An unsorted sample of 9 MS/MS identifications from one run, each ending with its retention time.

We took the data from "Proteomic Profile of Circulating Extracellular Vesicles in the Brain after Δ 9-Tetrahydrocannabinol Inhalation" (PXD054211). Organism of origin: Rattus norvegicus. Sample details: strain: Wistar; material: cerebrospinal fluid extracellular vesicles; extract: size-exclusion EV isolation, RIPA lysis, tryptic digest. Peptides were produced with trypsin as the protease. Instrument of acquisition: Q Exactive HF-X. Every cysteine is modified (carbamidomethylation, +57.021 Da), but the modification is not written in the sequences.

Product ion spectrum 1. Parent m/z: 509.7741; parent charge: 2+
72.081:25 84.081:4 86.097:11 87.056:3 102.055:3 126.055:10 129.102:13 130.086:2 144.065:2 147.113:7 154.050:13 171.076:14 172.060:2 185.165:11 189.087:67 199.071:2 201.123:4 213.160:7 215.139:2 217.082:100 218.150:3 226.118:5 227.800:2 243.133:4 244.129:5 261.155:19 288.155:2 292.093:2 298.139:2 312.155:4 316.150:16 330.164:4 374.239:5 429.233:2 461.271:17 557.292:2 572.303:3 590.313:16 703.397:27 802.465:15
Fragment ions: 147.113 y1 +K | 261.155 y2 +N | 374.239 y3 +L | 461.271 y4 +S | 590.313 y5 +E | 703.397 y6 +L | 802.465 y7 +V | 217.082 b2 +SE | 316.150 b3 +V | 429.233 b4 +L | 129.102 y1-H2O | 130.086 y1-NH3 | 244.129 y2-NH3 | 572.303 y5-H2O | 199.071 b2-H2O | 298.139 b3-H2O | 189.087 a2 | 288.155 a3 | 185.165 internal VL-CO | 201.123 internal SL | 213.160 internal VL | 215.139 internal LE-CO | 243.133 internal LE | 312.155 internal LES-H2O | 330.164 internal LES | 72.081 imm V | 84.081 imm K-NH3 | 86.097 imm L/I | 87.056 imm N | 102.055 imm E
Candidate peptides: {"SEVLESLNK": "99%"}
Retention time: 59.0 min

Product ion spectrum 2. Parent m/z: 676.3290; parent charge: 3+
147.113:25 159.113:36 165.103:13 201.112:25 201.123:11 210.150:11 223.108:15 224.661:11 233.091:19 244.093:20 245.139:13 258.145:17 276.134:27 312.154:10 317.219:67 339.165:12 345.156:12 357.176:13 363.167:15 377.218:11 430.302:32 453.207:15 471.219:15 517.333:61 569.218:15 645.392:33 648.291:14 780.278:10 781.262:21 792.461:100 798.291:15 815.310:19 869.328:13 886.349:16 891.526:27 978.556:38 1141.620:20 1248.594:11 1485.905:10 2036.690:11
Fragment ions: 147.113 y1 +K | 317.219 y3 +GL | 159.113 y3(2+) | 430.302 y4 +I | 517.333 y5 +S | 645.392 y6 +Q | 792.461 y7 +F | 891.526 y8 +V | 978.556 y9 +S | 1141.620 y10 +Y | 244.093 b2 +QD | 357.176 b3 +L | 471.219 b4 +N | 815.310 b7 +DND | 886.349 b8 +A | 339.165 b3-H2O | 453.207 b4-H2O | 569.218 b5-NH3 | 798.291 b7-NH3 | 869.328 b8-NH3 | 201.123 internal SI | 258.145 internal SIG | 276.134 internal FQ | 345.156 internal FQS-H2O | 363.167 internal FQS
Candidate peptides: {"QDLNDNDAYSVFQSIGLK": "99%"}
Retention time: 174.2 min

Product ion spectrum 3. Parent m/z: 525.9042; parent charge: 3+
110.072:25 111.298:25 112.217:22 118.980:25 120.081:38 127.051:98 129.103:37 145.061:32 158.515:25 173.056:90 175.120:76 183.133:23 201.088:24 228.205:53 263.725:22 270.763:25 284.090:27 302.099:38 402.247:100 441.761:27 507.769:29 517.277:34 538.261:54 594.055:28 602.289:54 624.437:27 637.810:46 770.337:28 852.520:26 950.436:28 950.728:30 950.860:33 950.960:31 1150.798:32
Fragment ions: 175.120 y1 +R | 402.247 y4 +GAV | 517.277 y5 +D | 538.261 y10(2+) | 602.289 y11(2+) +Q | 637.810 y12(2+) +A | 173.056 b2 +GD | 302.099 b3 +E | 284.090 b3-H2O | 145.061 a2 | 201.088 internal EA
Candidate peptides: {"GDEAQSDRAEDGAVR": "99%"}
Retention time: 16.8 min

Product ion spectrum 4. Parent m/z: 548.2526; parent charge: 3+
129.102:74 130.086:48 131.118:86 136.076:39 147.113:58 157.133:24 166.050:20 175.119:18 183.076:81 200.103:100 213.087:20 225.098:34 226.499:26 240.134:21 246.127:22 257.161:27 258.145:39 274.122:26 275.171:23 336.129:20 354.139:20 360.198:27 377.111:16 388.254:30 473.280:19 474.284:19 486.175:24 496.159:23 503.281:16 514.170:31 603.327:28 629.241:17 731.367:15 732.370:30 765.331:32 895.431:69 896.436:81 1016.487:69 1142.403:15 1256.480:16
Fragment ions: 147.113 y1 +K | 275.171 y2 +Q | 388.254 y3 +L | 503.281 y4 +D | 1016.487 y9 | 765.331 y13(2+) | 274.122 b2 +LC | 129.102 y1-H2O | 130.086 y1-NH3 | 257.161 y2-H2O | 258.145 y2-NH3 | 246.127 a2 | 336.129 internal ESH-H2O | 354.139 internal ESH | 377.111 internal CES | 514.170 internal CESH | 629.241 internal PDATED
Candidate peptides: {"LCESHPDATEDLQK": "99%"}
Retention time: 33.6 min

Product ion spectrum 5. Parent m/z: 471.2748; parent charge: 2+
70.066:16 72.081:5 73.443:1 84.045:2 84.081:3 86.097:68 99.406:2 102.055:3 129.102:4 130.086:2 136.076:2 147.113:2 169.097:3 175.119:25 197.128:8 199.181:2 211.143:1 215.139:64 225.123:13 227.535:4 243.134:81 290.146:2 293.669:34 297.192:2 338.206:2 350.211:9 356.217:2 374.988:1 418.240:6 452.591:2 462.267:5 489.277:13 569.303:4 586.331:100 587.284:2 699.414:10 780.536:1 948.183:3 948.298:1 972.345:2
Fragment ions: 175.119 y1 +R | 290.146 y2 +D | 418.240 y3 +K | 489.277 y4 +A | 586.331 y5 +P | 293.669 y5(2+) | 699.414 y6 +L | 350.211 y6(2+) | 243.134 b2 +EL | 356.217 b3 +L | 569.303 y5-NH3 | 225.123 b2-H2O | 338.206 b3-H2O | 102.055 a1 | 215.139 a2 | 462.267 parent-H2O(2+) | 169.097 internal PA | 211.143 internal LP | 297.192 internal PAK | 70.066 imm P | 84.045 imm E-H2O | 84.081 imm K-NH3 | 86.097 imm L/I
Candidate peptides: {"ELLPAKDR": "99%"}
Retention time: 26.7 min

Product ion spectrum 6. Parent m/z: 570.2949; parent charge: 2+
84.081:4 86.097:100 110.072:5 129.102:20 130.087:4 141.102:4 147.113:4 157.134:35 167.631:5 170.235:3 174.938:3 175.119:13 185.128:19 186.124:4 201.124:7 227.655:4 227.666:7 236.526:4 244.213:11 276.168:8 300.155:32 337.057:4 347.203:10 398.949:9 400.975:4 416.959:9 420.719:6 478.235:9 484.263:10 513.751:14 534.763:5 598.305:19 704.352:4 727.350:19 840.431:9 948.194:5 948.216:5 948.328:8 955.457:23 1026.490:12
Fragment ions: 175.119 y1 +R | 276.168 y2 +T | 347.203 y3 +A | 484.263 y4 +H | 598.305 y5 +N | 727.350 y6 +E | 840.431 y7 +L | 420.719 y7(2+) | 955.457 y8 +D | 478.235 y8(2+) | 1026.490 y9 +A | 513.751 y9(2+) | 185.128 b2 +IA | 300.155 b3 +D | 157.134 a2 | 86.097 imm L/I | 110.072 imm H
Candidate peptides: {"IADLENHATR": "99%"}
Retention time: 24.8 min

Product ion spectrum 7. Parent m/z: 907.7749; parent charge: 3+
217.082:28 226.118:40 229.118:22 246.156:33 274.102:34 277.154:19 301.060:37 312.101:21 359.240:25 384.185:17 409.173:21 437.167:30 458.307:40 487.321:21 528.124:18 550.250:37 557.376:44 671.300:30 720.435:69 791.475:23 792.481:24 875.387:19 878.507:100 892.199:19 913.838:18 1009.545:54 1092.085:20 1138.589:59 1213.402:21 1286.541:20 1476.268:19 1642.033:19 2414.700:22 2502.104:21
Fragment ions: 246.156 y2 +AR | 359.240 y3 +L | 458.307 y4 +V | 557.376 y5 +V | 720.435 y6 +Y | 791.475 y7 +A | 878.507 y8 +S | 1009.545 y9 +M | 1138.589 y10 +E | 217.082 b2 +SE | 274.102 b3 +G | 437.167 b4 +Y | 550.250 b5 +L | 409.173 a4 | 226.118 internal PQ | 229.118 internal EV | 277.154 internal YL | 384.185 internal PQAS | 792.481 y7 isotope
Candidate peptides: {"SEGYLYTPQASSAEVEMSAYVVLAR": "99%"}
Retention time: 186.8 min

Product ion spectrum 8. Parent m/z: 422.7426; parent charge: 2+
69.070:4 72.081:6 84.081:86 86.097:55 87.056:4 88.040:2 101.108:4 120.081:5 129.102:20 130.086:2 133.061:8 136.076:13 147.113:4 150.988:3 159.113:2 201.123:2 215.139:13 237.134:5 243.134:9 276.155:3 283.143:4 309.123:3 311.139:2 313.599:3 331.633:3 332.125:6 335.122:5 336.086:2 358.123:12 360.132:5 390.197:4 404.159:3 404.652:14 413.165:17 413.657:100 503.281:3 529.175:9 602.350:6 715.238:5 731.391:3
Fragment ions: 147.113 y1 +K | 276.155 y2 +E | 390.197 y3 +N | 503.281 y4 +L | 602.350 y5 +V | 731.391 y6 +E | 243.134 b2 +IE | 129.102 y1-H2O | 130.086 y1-NH3 | 215.139 a2 | 72.081 imm V | 84.081 imm K-NH3 | 86.097 imm L/I | 87.056 imm N | 101.108 imm K
Candidate peptides: {"IEVLNEK": "99%"}
Retention time: 41.1 min

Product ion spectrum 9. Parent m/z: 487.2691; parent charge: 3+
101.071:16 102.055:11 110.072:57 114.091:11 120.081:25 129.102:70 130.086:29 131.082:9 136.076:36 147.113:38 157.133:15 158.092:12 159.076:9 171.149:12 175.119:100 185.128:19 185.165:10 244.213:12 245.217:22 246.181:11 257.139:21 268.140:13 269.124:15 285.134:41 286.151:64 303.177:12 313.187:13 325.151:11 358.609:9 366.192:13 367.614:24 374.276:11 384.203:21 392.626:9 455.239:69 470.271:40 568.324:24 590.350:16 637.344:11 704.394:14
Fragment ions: 147.113 y1 +K | 246.181 y2 +V | 374.276 y3 +K | 590.350 y5 +TD | 704.394 y6 +N | 285.134 b2 +HF | 384.203 b3 +V | 455.239 b4 +A | 568.324 b5 +L | 129.102 y1-H2O | 130.086 y1-NH3 | 366.192 b3-H2O | 637.344 b6-H2O | 257.139 a2 | 157.133 internal AL-CO | 185.128 internal AL | 110.072 imm H | 120.081 imm F
Candidate peptides: {"HFVALSTNTDKVK": "99%"}
Retention time: 44.0 min